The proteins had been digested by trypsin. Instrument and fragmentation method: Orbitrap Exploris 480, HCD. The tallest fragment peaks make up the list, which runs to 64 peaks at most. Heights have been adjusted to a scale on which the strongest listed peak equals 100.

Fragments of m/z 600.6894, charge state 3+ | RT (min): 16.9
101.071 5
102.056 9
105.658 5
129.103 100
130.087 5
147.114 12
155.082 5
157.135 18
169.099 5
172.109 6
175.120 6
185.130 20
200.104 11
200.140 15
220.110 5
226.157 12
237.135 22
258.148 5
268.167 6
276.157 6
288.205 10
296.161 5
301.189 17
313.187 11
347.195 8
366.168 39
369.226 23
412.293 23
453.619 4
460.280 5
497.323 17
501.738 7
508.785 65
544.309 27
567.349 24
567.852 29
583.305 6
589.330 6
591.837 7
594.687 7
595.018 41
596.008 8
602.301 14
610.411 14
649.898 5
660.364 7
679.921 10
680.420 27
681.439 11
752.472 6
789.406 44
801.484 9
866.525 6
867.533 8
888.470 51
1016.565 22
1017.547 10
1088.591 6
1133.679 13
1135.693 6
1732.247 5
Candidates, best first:
- QALEPKPAVNAAIKPPR | almost certain
Chemical formula: C81H138N24O22
Calculated mass: 1799.0418 Da
Mass error: +2.6 ppm
Cleavages seen: 11 of 16
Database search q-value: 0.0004
Protein: DUF459 domain-containing protein (C3Y92_12300, A0A4P6HPF1)
Residues: 80-96
Precursor neutral mass: 1799.046 Da
Peak identities:
595.018: precursor-NH3+++
567.852: y(11)++ M+1
567.349: y(11)++
369.226: y(3)
497.323: y(4)
610.411: y(5)
1133.679: y(11)
200.104: b(2)
313.187: b(3)
681.439: y(6)
679.921: y(13)++
102.056: immonium E
594.687: precursor-H2O+++
268.167: int(PAV)
172.109: a(2)
752.472: y(7)
866.525: y(8)
175.120: y(1)
101.071: a(1)
296.161: b(3)-NH3
Probable second peptide in the scan: LAKVEAELAEK (2+), giving y(1) 147.114, b(2) 185.130, y(2) 276.157, y(3) 347.195, b(4) 412.293, y(4) 460.280, y(6) 660.364, y(7) 789.406, y(8) 888.470, y(9) 1016.565